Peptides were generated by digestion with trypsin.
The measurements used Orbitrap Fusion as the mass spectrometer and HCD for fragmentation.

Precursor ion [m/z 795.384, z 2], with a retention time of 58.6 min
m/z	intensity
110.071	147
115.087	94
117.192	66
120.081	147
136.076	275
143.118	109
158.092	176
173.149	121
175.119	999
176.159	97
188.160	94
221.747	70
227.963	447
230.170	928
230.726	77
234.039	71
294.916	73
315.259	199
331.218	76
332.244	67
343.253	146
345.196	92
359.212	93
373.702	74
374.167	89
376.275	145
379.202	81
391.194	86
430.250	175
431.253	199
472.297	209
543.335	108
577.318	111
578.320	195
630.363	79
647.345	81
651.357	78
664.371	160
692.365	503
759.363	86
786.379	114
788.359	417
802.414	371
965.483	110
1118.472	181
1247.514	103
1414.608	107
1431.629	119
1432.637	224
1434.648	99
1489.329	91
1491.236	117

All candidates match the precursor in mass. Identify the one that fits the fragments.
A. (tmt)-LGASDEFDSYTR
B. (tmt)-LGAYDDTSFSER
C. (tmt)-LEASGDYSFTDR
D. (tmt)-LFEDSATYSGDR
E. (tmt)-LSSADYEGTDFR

The answer is C. b and y ions that find a matching peak: 5 for A, 5 for B, 11 for C, 3 for D and 3 for E.

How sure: 99%
Identified fragments: y1 at 175.119, intact tag at 230.170, y6 at 788.359, b6 at 802.414, immonium Y at 136.076, b2 at 472.297, a1 at 315.259, y10 at 1118.472, y1-NH3 at 158.092, immonium F at 120.081, b1 at 343.253, parent-H2O++ at 786.379, b7 at 965.483, b3 at 543.335, y11 at 1247.514, y3-NH3 at 374.167, y3 at 391.194, b4 at 630.363